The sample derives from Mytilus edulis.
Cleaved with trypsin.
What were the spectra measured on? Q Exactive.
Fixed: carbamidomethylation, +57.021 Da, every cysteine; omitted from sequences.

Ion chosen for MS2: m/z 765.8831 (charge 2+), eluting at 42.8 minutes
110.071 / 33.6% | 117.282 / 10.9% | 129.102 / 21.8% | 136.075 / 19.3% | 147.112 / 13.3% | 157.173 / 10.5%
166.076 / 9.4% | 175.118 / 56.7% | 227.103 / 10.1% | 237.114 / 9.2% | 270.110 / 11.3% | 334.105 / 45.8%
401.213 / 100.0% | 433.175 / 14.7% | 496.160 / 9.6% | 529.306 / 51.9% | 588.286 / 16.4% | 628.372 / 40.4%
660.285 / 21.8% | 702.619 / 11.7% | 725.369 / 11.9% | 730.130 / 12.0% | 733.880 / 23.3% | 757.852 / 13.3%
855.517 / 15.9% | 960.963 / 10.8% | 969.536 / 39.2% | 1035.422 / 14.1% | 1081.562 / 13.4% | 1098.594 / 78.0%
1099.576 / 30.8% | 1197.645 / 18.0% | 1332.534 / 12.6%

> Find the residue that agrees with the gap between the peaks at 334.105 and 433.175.
The interval measures 99.070 and matches valine (V), residue mass 99.068.

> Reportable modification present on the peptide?
Yes. To report: oxidation on M3.

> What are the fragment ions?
{"175.118": "y1+ +R", "401.213": "y3+ +PE", "529.306": "y4+ +K", "628.372": "y5+ +V", "855.517": "y7+ +NL", "969.536": "y8+ +N", "1098.594": "y9+ +E", "1197.645": "y10+ +V", "334.105": "b3+ +ADM(ox)", "433.175": "b4+ +V", "1081.562": "y9-NH3+", "270.110": "b3-CH4SO+", "733.880": "parent-CH4SO++", "227.103": "int(PE)"}

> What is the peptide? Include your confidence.
1. ADM(ox)VENNLVKPER	0.99

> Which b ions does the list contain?
b3 and b4.